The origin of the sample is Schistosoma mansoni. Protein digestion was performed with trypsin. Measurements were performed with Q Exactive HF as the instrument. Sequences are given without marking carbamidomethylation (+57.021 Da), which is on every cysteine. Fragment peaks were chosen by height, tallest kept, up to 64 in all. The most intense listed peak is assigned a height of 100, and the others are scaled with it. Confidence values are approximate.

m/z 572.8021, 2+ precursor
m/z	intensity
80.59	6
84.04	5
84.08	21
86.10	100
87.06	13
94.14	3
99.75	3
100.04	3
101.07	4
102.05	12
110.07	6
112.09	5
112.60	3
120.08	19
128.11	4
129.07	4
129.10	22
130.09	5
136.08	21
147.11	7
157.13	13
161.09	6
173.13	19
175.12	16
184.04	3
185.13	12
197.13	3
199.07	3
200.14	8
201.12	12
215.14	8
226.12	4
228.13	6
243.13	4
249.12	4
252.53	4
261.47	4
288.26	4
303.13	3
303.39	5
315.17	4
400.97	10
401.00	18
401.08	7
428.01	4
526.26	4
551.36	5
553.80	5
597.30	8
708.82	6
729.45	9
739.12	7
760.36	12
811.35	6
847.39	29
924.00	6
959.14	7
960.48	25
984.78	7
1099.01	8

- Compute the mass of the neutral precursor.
  1143.590 Da, calculated as (m/z − 1.00728) × 2.

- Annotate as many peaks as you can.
  imm L/I: 86.10
imm R-NH3: 112.09
imm Y: 136.08
a2+: 157.13
internal-LS-CO: 173.13
y1+: 175.12
b2+: 185.13
internal-LS: 201.12
y4+: 526.26
y5+: 597.30
y6+: 760.36
y7+: 847.39
y8+: 960.48

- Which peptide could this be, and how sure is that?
  ALLSYAYTSR (secure)